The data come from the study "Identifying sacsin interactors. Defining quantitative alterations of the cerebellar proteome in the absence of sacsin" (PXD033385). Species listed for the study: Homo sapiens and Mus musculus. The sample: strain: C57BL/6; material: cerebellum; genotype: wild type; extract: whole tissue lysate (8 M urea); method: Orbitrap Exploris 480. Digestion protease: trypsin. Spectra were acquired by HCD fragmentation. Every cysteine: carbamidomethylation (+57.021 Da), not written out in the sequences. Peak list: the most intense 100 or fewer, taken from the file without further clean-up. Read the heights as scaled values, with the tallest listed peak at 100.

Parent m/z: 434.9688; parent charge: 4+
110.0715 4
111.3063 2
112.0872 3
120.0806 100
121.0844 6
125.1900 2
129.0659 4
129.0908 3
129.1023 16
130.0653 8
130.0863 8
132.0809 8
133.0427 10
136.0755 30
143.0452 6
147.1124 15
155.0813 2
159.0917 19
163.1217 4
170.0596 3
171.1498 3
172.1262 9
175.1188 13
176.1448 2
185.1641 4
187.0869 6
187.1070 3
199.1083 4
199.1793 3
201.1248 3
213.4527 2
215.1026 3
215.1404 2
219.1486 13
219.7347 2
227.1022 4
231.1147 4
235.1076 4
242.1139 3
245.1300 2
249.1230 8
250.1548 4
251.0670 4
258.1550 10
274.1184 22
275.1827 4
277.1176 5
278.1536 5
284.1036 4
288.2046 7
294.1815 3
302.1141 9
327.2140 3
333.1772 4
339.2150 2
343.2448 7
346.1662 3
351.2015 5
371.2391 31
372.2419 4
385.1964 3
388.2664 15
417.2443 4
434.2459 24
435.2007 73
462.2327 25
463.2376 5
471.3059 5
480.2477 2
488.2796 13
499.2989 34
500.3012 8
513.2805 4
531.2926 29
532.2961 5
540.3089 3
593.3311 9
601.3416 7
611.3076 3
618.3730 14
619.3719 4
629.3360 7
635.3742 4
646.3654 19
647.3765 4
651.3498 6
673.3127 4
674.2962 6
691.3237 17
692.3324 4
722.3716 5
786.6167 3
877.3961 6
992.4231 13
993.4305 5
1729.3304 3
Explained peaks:
- 147.1124: y1 +K
- 294.1815: y2 +F
- 351.2015: y3 +G
- 531.2926: y5 +PT[Dehydrated]
- 691.3237: y6 +C
- 346.1662: y6^2
- 877.3961: y7 +W
- 992.4231: y8 +D
- 258.1550: b2 +RT
- 371.2391: b3 +I
- 499.2989: b4 +Q
- 250.1548: b4^2
- 646.3654: b5 +F
- 129.1023: y1-H2O
- 130.0863: y1-NH3
- 513.2805: y5-H2O
- 673.3127: y6-H2O
- 674.2962: y6-NH3
- 629.3360: b5-NH3
- 343.2448: a3
- 471.3059: a4
- 618.3730: a5
- 187.1070: int. VD-CO
- 215.1026: int. VD
- 215.1404: int. TI
- 274.1184: int. DW-CO
- 302.1141: int. DW
- 112.0872: R-NH3 immonium
- 120.0806: F immonium
- 133.0427: C(cam) immonium
- 159.0917: W immonium
- 121.0844: F immonium M+1
- 372.2419: b3 M+1
- 500.3012: b4 M+1
- 532.2961: y5 M+1
- 619.3719: a5 M+1
- 692.3324: y6 M+1
- 993.4305: y8 M+1
Proposed peptides:
1. RTIQFVDWCPT[Dehydrated]GFK (confidence 90%)
PTMs: dehydration on T11
Matched intensity: 53%
Cleavages seen: 11 of 13
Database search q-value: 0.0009